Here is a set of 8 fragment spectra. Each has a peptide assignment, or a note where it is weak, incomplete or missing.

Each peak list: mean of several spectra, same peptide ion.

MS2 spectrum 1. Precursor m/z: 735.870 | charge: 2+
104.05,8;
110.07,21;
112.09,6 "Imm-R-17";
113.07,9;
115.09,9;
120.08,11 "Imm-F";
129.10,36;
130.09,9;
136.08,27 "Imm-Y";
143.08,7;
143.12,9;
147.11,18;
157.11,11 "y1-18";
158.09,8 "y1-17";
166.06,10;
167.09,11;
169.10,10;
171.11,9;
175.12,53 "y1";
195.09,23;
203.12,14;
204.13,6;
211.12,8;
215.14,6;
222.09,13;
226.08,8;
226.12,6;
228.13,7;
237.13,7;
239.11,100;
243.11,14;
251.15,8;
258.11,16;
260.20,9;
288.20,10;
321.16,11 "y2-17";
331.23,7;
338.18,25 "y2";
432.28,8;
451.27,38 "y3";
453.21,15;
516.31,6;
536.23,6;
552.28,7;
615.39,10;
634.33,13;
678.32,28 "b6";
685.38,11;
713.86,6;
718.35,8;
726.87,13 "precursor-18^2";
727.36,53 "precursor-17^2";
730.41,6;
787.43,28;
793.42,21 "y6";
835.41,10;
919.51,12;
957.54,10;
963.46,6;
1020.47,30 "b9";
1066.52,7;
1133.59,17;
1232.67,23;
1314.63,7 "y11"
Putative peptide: RFATSDLNDLYR
Reliability: high, 99%
Other candidates: none
Modified residues: none | Share of listed intensity explained: 35% | Backbone bonds with an ion: 5 of 11 | Protein: DNA-directed RNA polymerase subunit beta' (rpoC, P0A8T7)

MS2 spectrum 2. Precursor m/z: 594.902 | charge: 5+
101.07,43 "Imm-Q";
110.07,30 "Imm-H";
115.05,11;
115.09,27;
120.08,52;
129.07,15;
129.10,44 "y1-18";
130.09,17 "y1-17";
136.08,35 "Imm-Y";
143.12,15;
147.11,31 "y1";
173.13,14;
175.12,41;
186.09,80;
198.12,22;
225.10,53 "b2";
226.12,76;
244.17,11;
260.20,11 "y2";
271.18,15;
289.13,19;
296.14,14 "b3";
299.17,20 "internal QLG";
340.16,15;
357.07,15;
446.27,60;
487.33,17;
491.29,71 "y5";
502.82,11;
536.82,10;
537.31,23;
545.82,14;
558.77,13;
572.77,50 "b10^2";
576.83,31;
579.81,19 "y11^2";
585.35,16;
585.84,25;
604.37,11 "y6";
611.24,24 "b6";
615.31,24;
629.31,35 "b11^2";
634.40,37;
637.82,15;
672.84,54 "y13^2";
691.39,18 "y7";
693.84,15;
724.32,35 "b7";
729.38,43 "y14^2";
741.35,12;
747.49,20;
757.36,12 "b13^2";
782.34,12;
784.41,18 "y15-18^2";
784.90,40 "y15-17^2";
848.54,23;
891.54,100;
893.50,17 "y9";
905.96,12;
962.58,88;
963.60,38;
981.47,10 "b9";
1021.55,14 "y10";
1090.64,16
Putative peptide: SHADAELKEYLQQLGEHQTTSIGSSLK
Reliability: high, 99%
Other candidates: none
Modified residues: none | Share of listed intensity explained: 42% | Backbone bonds with an ion: 17 of 26 | Protein: 3'(2'),5'-bisphosphate nucleotidase CysQ (cysQ, P22255)

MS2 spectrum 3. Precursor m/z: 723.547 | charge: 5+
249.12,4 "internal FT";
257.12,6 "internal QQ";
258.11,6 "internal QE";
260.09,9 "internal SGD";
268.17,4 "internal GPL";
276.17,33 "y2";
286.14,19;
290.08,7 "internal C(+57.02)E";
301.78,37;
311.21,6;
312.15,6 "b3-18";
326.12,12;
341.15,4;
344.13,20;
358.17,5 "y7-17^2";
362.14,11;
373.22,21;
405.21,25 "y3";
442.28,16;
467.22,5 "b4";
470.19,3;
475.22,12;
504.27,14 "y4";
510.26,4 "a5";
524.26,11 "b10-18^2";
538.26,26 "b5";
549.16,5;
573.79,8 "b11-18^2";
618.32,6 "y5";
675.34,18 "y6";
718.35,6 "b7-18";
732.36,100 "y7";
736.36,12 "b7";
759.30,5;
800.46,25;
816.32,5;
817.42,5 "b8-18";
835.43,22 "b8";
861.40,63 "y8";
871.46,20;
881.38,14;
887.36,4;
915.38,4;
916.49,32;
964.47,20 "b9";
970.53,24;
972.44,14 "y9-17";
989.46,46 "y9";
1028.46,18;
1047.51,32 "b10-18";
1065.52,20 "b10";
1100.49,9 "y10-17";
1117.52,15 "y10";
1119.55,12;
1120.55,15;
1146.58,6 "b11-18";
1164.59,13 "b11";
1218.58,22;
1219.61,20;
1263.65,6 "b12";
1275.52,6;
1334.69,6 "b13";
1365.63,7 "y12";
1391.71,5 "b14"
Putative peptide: SLEHAPTVETVVAGPLC(+57.02)ESGDVFTQQEGGNVETR
Reliability: high, 99%
Other candidates: none
Modified residues: carbamidomethylation on C17 | Share of listed intensity explained: 61% | Backbone bonds with an ion: 20 of 33 | Protein: Diaminopimelate decarboxylase (lysA, P00861)

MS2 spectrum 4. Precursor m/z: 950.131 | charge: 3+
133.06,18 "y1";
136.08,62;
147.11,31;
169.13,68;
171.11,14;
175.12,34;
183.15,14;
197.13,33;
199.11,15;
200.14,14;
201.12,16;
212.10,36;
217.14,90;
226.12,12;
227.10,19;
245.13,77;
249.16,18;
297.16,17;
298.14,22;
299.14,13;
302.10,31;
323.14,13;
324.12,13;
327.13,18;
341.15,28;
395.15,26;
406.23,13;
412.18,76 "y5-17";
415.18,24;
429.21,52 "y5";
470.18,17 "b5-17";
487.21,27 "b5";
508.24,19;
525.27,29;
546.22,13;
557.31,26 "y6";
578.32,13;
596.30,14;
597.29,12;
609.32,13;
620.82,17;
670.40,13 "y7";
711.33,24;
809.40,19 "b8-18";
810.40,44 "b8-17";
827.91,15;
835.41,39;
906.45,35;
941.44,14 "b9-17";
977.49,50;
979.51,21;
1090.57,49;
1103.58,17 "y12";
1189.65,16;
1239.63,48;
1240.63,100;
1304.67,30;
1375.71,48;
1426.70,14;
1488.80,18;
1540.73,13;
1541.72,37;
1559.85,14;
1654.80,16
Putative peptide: SGDNIILNMPNNVTFDSSSATLKPAGAN
Reliability: low, 60%
Other candidates: anything else (low, 40%)

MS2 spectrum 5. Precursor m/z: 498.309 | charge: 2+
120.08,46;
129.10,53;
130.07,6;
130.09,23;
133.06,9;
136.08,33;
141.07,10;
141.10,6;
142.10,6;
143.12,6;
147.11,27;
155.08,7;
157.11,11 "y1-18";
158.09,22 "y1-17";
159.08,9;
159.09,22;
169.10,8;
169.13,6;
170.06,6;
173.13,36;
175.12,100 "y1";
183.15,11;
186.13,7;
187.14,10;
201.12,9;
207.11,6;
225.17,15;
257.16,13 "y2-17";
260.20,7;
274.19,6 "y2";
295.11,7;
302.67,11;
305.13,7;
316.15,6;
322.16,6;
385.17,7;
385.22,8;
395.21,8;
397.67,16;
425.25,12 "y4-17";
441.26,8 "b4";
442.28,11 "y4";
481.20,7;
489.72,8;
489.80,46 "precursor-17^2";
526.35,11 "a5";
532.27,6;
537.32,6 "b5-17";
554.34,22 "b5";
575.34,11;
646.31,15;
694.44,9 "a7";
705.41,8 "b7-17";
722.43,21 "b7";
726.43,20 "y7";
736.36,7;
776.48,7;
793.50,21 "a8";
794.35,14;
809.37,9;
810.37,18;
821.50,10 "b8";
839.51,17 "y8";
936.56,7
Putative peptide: RIGNLPAVR
Reliability: high, 99%
Other candidates: none
Modified residues: none | Share of listed intensity explained: 40% | Backbone bonds with an ion: 6 of 8

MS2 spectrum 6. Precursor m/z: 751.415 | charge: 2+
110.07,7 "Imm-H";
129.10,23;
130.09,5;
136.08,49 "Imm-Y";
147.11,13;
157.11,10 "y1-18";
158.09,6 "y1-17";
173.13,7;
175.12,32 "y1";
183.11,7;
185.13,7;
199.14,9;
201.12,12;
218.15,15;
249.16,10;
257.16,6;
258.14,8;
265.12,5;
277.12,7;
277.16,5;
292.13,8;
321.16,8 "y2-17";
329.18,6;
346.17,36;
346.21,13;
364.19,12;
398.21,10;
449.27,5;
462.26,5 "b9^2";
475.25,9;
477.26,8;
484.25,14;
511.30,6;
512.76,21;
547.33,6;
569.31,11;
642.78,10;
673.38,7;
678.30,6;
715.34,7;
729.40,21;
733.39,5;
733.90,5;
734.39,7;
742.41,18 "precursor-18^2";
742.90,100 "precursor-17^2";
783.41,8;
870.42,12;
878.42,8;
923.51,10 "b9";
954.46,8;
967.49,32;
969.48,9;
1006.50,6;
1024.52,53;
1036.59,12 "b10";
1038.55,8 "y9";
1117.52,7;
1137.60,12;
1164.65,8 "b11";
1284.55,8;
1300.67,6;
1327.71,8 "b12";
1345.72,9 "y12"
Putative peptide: RGHLTASTVIQYR
Reliability: high, 99%
Other candidates: none
Modified residues: none | Share of listed intensity explained: 35% | Backbone bonds with an ion: 6 of 12 | Protein: 2-dehydro-3-deoxygluconokinase (kdgK, P37647)

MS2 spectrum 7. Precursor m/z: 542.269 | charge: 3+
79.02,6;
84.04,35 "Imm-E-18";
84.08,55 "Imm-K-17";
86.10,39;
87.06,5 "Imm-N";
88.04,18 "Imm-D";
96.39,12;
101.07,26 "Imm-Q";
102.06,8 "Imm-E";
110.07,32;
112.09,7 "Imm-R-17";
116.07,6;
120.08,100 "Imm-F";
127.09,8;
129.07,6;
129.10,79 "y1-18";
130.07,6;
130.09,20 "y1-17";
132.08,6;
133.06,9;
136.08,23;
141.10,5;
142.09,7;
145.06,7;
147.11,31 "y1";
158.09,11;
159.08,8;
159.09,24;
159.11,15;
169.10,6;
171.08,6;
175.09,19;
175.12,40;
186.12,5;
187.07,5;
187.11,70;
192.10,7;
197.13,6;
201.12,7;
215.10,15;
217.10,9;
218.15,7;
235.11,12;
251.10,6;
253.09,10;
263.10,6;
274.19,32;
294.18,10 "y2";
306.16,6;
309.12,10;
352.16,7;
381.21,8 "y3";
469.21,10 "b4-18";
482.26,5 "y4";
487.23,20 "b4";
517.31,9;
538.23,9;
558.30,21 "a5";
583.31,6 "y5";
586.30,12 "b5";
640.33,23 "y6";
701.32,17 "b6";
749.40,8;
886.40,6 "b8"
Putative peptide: RNESVDQGVGTTSFK
Reliability: high, 99%
Other candidates: none
Modified residues: none | Share of listed intensity explained: 49% | Backbone bonds with an ion: 10 of 14

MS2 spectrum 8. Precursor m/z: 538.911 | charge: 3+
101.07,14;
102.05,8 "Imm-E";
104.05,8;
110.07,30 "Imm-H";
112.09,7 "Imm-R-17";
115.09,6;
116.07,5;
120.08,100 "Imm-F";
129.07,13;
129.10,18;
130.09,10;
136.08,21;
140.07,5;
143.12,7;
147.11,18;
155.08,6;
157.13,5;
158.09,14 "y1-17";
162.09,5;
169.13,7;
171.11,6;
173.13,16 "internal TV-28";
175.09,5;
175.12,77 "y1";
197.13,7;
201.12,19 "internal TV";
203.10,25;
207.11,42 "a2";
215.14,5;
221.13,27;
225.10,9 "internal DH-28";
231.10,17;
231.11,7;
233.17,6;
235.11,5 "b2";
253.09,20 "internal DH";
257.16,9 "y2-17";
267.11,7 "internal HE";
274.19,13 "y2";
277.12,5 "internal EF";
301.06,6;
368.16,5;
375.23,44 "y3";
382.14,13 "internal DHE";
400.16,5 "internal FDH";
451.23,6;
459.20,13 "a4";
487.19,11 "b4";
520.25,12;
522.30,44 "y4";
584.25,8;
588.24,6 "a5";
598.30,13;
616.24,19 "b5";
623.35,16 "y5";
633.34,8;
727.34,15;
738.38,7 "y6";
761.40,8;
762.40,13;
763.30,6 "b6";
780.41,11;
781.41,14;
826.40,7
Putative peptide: SFDHEFNDTFTVR
Reliability: high, 99%
Other candidates: none
Modified residues: none | Share of listed intensity explained: 60% | Backbone bonds with an ion: 10 of 12 | Protein: Ferrichrome outer membrane transporter/phage receptor (fhuA, P06971)

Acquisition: The sample was prepared from Escherichia coli. Fragmentation was carried out by HCD.